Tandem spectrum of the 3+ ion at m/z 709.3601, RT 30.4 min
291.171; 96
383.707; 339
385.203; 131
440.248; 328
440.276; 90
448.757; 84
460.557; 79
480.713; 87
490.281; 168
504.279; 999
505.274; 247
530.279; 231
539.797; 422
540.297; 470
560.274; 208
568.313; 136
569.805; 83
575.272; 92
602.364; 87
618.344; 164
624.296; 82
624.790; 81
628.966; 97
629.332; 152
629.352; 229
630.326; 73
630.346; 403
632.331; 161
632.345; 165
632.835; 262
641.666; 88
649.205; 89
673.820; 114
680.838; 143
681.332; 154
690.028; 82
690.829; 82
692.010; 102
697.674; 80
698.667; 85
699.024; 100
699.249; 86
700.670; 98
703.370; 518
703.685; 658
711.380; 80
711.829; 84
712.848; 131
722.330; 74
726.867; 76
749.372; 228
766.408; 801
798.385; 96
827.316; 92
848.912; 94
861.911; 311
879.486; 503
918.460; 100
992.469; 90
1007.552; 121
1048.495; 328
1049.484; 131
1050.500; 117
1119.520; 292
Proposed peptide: MREIVHLQAGQC[+57.0215]GNQIGSK (0.50) / MREIVHIQAGQC[+57.0215]GNQIGSK (0.50)
Neutral mass: 2125.058 Da
Annotation under the best match:
- y3+, 291.171
- b6++, 383.707
- b7++, 440.248
- b8++, 504.279
- b4+, 530.279
- b9++, 539.797
- b9++ isotope, 540.297
- y11++, 560.274
- b10++, 568.313
- y12++, 624.296
- y6-NH3+, 629.332
- b5+, 629.352
- b11++, 632.331
- y13++, 680.838
- y7+, 703.370
- p-NH3+++, 703.685
- y14++, 749.372
- b6+, 766.408
- b15++, 861.911
- b7+, 879.486
- b16++, 918.460
- b8+, 1007.552
- y10+, 1048.495
- y11+, 1119.520

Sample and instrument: Sample organism: Adineta vaga. Sample conditions: material: whole animal soluble protein extract. Protein cleavage by trypsin. Instrument used: timsTOF Pro.